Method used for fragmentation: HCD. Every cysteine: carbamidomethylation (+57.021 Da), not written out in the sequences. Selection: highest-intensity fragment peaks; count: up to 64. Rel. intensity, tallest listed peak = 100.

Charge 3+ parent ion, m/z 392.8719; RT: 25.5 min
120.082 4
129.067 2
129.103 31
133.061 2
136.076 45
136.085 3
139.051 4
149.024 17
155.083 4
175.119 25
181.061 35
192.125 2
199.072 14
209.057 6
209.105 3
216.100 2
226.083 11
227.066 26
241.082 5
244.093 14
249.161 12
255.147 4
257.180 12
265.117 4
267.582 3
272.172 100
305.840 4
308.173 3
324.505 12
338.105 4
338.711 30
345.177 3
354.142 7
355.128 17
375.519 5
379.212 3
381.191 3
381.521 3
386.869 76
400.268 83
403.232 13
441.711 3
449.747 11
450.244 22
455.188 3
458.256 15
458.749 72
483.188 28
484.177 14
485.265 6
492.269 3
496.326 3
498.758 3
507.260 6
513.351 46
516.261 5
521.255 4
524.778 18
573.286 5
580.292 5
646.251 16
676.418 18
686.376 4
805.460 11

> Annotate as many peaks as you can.
175.119 y1 +R; 272.172 y2 +P; 400.268 y3 +K; 513.351 y4 +I; 257.180 y4(2+); 676.418 y5 +Y; 338.711 y5(2+); 805.460 y6 +E; 403.232 y6(2+); 524.778 y8(2+) +DQ; 244.093 b2 +QD; 255.147 y2-17; 192.125 y3-17(2+); 496.326 y4-17; 458.256 y7-18(2+); 458.749 y7-17(2+); 516.261 y8-17(2+); 226.083 b2-18; 227.066 b2-17; 354.142 b3-18; 355.128 b3-17; 483.188 b4-18; 646.251 b5-18; 216.100 a2; 386.869 p-18(3+); 136.076 Imm-Y

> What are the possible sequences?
{"QDQEYIKPR": 0.99}

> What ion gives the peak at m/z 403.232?
Identity of m/z 403.232: y6(2+) - the last 6 residues (EYIKPR), charge 2+.

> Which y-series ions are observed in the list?
y1, y2, y3, y4, y5, y6 and y8.

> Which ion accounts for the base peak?
mz=272.172; ion=y2; description=the last 2 residues (PR), charge 1+